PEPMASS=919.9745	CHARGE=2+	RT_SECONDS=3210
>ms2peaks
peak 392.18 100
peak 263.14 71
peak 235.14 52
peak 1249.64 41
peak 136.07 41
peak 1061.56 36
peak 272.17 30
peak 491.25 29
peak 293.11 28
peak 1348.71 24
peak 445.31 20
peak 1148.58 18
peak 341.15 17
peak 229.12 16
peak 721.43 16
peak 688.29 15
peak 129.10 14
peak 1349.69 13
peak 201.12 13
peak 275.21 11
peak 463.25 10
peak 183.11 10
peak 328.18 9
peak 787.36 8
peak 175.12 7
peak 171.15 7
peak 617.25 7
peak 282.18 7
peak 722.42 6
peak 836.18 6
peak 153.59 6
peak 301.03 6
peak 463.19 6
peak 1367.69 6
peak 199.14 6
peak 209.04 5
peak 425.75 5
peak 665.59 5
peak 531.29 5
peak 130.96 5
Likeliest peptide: VYEVVTSPQDFEAVKK (near certain, 99%)
Elemental formula: C84H131N19O27 | Theoretical neutral mass: 1837.9462 Da | Explained intensity: 83% | Backbone bonds with an ion: 9 of 15 | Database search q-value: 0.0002 | Protein: Probable transcriptional regulatory protein NITMOv2_0348 (NITMOv2_0348, A0A0K2G732) | Neutral mass: 1837.934 Da
Peak identities:
| m/z | ion |
|---|---|
| 392.18 | b3 |
| 263.14 | b2 |
| 235.14 | a2 |
| 1249.64 | y11 |
| 136.07 | immonium Y |
| 1061.56 | y9 |
| 491.25 | b4 |
| 293.11 | int. YE |
| 1348.71 | y12 |
| 445.31 | y4 |
| 1148.58 | y10 |
| 341.15 | int. PQD |
| 229.12 | int. EV |
| 721.43 | y6 |
| 688.29 | int. PQDFEA |
| 129.10 | y1-H2O |
| 201.12 | int. VT |
| 275.21 | y2 |
| 463.25 | a4 |
| 183.11 | int. VT-H2O |
| 328.18 | int. EVV |
| 171.15 | int. VV-CO |
| 617.25 | int. PQDFE |
| 199.14 | int. VV |
| 531.29 | y9^2 |

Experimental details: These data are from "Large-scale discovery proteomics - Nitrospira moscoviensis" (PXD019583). The sample is from Nitrospira moscoviensis. Experimental condition: run type: fraction series; strain: M-1; genome: NZ_CP011801.1; material: cells; medium: NOB mineral salts medium with nitrite; setting: membrane bioreactor, steady state; extract: soluble protein fraction, high pH reversed-phase fractionated; fraction: high pH fraction 3. Proteolytic enzyme: trypsin. The peptides were measured on Q Exactive.